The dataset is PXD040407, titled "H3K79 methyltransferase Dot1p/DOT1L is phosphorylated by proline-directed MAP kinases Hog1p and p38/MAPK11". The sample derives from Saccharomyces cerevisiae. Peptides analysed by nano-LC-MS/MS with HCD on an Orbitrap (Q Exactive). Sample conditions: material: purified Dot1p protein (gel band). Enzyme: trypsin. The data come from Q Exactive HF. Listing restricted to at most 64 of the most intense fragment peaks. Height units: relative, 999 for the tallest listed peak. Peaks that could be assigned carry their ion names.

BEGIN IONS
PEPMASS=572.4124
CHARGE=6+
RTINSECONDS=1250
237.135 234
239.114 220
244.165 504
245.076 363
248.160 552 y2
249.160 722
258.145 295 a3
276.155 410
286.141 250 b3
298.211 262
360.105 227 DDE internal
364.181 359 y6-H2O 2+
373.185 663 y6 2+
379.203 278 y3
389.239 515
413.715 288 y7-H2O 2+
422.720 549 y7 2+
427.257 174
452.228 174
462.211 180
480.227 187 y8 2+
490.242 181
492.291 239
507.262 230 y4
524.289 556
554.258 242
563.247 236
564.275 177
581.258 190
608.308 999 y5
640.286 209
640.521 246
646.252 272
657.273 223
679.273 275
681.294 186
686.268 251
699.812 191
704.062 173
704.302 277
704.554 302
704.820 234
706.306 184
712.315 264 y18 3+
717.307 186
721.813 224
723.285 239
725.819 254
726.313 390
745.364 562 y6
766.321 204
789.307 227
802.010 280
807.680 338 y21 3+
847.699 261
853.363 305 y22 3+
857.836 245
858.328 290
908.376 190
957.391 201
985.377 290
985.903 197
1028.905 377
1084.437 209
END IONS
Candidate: GLDDESGPTHGNDSGNHRHNEEDDVHTQMTK [0.90]
Calculated mass: 3428.4308 Da
Error: -0.0 ppm
Intensity explained: 33%
Backbone bonds with an ion: 11 of 30
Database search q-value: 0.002
Species: Saccharomyces cerevisiae
Measured neutral mass: 3428.431 Da